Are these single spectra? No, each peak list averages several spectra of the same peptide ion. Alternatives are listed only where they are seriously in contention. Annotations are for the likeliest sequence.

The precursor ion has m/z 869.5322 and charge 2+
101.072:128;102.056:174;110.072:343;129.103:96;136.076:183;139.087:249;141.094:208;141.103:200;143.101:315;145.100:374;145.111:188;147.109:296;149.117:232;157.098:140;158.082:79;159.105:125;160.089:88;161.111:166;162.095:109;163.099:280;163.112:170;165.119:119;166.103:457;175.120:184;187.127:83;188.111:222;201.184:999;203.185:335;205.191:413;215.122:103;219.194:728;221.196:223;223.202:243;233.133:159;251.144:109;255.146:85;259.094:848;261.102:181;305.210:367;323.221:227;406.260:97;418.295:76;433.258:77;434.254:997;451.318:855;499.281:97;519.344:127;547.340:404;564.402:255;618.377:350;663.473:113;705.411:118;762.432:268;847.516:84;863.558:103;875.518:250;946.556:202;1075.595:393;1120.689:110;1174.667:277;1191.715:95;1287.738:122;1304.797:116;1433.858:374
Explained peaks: [(102.056, "imm E"), (305.210, "cleaved tag"), (406.260, "a1"), (434.254, "b1"), (451.318, "y1"), (519.344, "a2"), (547.340, "b2"), (564.402, "y2"), (618.377, "b3"), (663.473, "y3"), (705.411, "b4"), (762.432, "b5"), (847.516, "a6"), (863.558, "y5"), (875.518, "b6"), (946.556, "b7"), (1075.595, "b8"), (1120.689, "y8"), (1174.667, "b9"), (1191.715, "y9"), (1287.738, "b10"), (1304.797, "y10")]
Candidates, best first: {"(+304.21)-ELASGLAEVIK(+304.21)": "very strong, 99%"}
Mods: an iTRAQ 8-plex tag on the N-terminus and an iTRAQ 8-plex tag on K11
Elemental formula: C64[13C]14H136N18[15N]2O23
Calculated mass: 1737.0498 Da
Intensity explained: 36%
Backbone bonds with an ion: 10 of 10
From protein: 3-dehydroquinate synthase (aroB, P07639)
Position in protein: 177-187
Species: Escherichia coli

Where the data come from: This one is from Escherichia coli. Fragmentation method: HCD.